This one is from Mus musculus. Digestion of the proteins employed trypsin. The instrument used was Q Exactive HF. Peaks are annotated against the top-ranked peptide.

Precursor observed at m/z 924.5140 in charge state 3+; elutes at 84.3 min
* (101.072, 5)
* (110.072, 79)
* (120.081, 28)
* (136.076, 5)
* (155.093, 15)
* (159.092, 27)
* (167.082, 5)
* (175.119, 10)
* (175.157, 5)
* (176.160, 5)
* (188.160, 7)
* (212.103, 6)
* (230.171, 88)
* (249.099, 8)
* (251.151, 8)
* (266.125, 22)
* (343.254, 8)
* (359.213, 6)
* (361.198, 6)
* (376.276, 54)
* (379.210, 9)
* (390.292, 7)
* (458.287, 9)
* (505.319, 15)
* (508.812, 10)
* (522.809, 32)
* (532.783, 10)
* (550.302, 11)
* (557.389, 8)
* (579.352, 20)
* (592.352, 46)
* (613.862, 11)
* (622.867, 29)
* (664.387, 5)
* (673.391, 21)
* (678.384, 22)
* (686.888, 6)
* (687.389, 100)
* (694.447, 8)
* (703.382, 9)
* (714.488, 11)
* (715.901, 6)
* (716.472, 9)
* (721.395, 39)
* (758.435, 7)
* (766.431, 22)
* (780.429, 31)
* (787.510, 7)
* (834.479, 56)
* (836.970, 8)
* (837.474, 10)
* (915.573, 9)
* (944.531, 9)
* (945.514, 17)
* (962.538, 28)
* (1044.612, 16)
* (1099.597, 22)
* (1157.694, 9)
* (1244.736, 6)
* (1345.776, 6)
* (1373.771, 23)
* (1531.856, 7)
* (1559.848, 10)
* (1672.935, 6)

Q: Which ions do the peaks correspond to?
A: 376.276 y(1); 505.319 y(2); 592.352 y(3); 721.395 y(4); 361.198 y(4)^2; 834.479 y(5); 962.538 y(6); 1099.597 y(7); 550.302 y(7)^2; 359.213 b(1); 716.472 b(2); 787.510 b(3); 915.573 b(4); 458.287 b(4)^2; 1044.612 b(5); 522.809 b(5)^2; 1157.694 b(6); 579.352 b(6)^2; 1244.736 b(7); 622.867 b(7)^2; 1373.771 b(8); 687.389 b(8)^2; 1559.848 b(9); 780.429 b(9)^2; 1672.935 b(10); 836.970 b(10)^2; 703.382 y(4)-H2O; 944.531 y(6)-H2O; 945.514 y(6)-NH3; 613.862 b(7)-H2O^2; 678.384 b(8)-H2O^2; 1345.776 a(8); 1531.856 a(9); 251.151 int IH; 266.125 int HQ; 379.210 int IHQ; 101.072 imm(Q); 110.072 imm(H); 159.092 imm(W); 230.171 tag ion; 837.474 b(10)^2 isotope

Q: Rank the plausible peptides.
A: (tmt)-EK(tmt)AQELSEWIHQLESEK(tmt) (confidence 99%)

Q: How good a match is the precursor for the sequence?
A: Compared with the calculated m/z (924.5109), the error amounts to +3.3 ppm.

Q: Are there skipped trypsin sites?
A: Missed after K2; count 1.

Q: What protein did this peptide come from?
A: Troponin T, slow skeletal muscle (Tnnt1, O88346), residues 205 to 221.